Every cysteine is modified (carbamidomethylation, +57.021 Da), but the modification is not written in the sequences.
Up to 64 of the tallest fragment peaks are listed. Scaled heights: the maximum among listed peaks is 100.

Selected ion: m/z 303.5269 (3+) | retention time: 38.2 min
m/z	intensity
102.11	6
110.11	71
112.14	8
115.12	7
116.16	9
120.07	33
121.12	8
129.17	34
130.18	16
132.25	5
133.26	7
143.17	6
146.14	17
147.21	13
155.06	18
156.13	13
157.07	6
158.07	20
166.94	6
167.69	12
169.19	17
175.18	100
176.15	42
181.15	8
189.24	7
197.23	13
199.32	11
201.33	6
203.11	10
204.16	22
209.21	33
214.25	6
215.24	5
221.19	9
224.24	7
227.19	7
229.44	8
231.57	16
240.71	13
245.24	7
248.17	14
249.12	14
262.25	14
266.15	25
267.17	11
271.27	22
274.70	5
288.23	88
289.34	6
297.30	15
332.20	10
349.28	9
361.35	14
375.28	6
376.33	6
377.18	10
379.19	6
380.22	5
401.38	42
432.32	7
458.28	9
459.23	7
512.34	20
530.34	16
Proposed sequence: HKIELLR [95%]
Calculated mass: 907.5603 Da
Precursor error: -1.6 ppm
Backbone bonds with an ion: 5 of 6
From protein: Uncharacterized protein (SPN3US_0162, G5DEQ5)
Peak assignments:
  110.11 immonium H
  158.07 y1-NH3
  175.18 y1
  248.17 b2-H2O
  266.15 b2
  288.23 y2
  379.19 b3
  401.38 y3
  530.34 y4

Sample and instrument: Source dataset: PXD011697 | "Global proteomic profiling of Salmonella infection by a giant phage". Source organism: Salmonella phage SPN3US. Sample conditions: material: cells; medium: M9CA medium with glucose. The protease here was trypsin. Source instrument: Orbitrap Fusion Lumos. Expect fragment mass errors of up to 0.5 m/z.